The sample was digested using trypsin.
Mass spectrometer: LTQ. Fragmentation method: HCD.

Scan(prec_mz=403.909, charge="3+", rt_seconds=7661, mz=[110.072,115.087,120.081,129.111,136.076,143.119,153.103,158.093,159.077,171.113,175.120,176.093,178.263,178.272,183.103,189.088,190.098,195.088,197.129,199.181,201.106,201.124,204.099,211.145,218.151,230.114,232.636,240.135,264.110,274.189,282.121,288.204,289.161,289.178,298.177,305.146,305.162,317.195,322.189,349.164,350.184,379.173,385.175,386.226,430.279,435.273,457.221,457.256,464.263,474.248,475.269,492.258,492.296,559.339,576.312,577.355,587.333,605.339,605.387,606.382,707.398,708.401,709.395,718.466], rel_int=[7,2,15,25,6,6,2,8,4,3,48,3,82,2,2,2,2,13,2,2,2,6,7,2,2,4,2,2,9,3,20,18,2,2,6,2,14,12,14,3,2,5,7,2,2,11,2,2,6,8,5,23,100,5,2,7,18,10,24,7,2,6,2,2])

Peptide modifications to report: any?
Nope.

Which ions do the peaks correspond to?
492.296 → y4
175.120 → y1
492.258 → b5
282.121 → b3
587.333 → b6-H2O
120.081 → immonium F
305.162 → y2-NH3
322.189 → y2
195.088 → b2
435.273 → y3
605.339 → b6
264.110 → b3-H2O
474.248 → b5-H2O
158.093 → y1-NH3
110.072 → immonium H
143.119 → int. IG-CO
464.263 → a5
298.177 → int. SPL
379.173 → b4
475.269 → y4-NH3
171.113 → int. IG
718.466 → y6
211.145 → int. PL

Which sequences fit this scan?
GHSPLLIGLFR
Estimated probability: 99%

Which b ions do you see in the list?
b2, b3, b4, b5 and b6.